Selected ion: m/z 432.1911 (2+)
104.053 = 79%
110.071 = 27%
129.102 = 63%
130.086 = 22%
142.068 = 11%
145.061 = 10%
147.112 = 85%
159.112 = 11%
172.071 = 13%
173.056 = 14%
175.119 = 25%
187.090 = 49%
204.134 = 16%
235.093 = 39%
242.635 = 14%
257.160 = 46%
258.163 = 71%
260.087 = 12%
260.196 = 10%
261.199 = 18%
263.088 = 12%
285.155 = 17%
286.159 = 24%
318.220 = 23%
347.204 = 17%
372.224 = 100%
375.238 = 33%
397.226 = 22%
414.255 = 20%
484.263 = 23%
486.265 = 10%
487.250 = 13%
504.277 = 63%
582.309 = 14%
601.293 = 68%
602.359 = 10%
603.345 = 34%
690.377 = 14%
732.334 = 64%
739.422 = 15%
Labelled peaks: 147.11 [y1 +K]; 204.13 [y2 +G]; 372.22 [y4 +PA]; 487.25 [y5 +D]; 601.29 [y6 +N]; 732.33 [y7 +M]; 263.09 [b2 +MM]; 129.10 [y1-H2O]; 130.09 [y1-NH3]; 257.16 [y3-H2O]; 235.09 [a2]; 104.05 [Imm-M]
First choice: MMNDPAGK (prob. 99%)
Calculated monoisotopic mass: 862.3677 Da | Precursor mass error: -0.1 ppm | Share of listed intensity explained: 49% | Bond coverage: 6 of 7 | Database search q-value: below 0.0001 | Protein match: L-glutamate gamma-semialdehyde dehydrogenase (Amuc_2066, B2UPA5) | Residues: 56-63 | Residues the ladder does not order: P5-A6
Probably co-isolated: DGSVETVR (2+, m/z 431.72): 173.06 [b2]; 175.12 [y1]; 260.09 [b3]; 375.24 [y3]; 504.28 [y4]; 603.35 [y5]; 690.38 [y6]

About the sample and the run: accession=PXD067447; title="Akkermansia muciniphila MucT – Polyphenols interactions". Derived from Akkermansia muciniphila ATCC BAA-835. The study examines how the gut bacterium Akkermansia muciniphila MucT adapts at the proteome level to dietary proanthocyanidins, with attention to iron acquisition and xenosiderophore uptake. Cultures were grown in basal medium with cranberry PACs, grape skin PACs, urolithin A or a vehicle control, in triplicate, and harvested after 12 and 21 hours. Conditions of this sample: strain: MucT (ATCC BAA-835); material: cells; medium: basal medium; treatment: vehicle control; time: 21 h. Digestion: trypsin. Tandem mass spectra were obtained on Orbitrap Exploris 480 by means of HCD fragmentation.